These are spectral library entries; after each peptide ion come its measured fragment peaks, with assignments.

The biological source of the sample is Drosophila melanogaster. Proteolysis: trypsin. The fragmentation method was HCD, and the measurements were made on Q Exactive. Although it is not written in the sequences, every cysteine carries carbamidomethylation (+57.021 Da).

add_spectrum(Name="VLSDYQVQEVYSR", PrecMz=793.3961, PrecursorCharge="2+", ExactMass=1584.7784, mz_values=np.array([136.076, 120.081, 129.102, 185.165, 110.071, 187.072, 1373.618, 303.764, 1008.510, 1171.570, 147.113, 213.159, 235.107, 880.448, 204.135, 781.378, 175.119, 159.113, 102.055, 130.086, 234.145, 207.113, 292.130, 174.160, 217.097, 425.216, 110.912, 101.072, 244.094, 245.129, 653.322, 680.354, 169.097, 187.108, 1058.443, 211.108, 524.280, 183.112, 225.099, 244.166]), intensity_values=np.array([100, 89, 82, 78, 54, 52, 44, 38, 37, 37, 37, 35, 33, 32, 32, 31, 29, 27, 26, 26, 24, 23, 22, 22, 21, 20, 19, 19, 18, 18, 17, 17, 17, 16, 16, 15, 15, 15, 15, 15]), assignment=["Y immonium", "", "", "a2", "", "", "y11", "", "y8", "y9", "", "b2", "", "y7", "", "y6", "y1", "", "E immonium", "", "", "", "", "", "", "y3", "", "Q immonium", "", "", "y5", "", "", "", "", "", "y4", "", "", ""])
Certainty: very high, 99%

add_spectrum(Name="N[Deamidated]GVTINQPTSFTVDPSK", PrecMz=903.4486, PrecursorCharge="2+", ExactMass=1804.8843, mz_values=np.array([331.197, 355.161, 129.102, 1078.538, 187.144, 373.171, 147.112, 174.160, 446.226, 432.285, 748.347, 328.187, 201.123, 234.146, 516.243, 228.133, 341.221, 329.186, 243.109, 272.124, 468.245, 120.081, 215.139, 348.187, 626.333, 244.128, 270.181, 327.165, 495.291, 885.423, 644.341, 545.295, 563.323, 183.113, 304.132, 171.112, 226.832, 357.160, 130.086, 646.341]), intensity_values=np.array([100, 71, 63, 46, 33, 32, 28, 27, 26, 25, 24, 23, 21, 21, 21, 20, 20, 19, 18, 18, 18, 18, 18, 17, 17, 17, 16, 16, 16, 16, 15, 15, 15, 14, 14, 14, 14, 14, 13, 13]), assignment=["y3", "b4-H2O", "y1-H2O", "y10", "TI-CO internal", "b4", "y1", "", "y4", "", "", "", "VT internal", "y2", "", "IN internal", "", "", "NQ internal", "b3", "b5-H2O", "F immonium", "TI internal", "", "", "a3", "", "QPT internal", "", "", "", "y5", "", "VT-H2O internal", "", "", "", "", "y1-NH3", "y6"])
Certainty: very high, 98%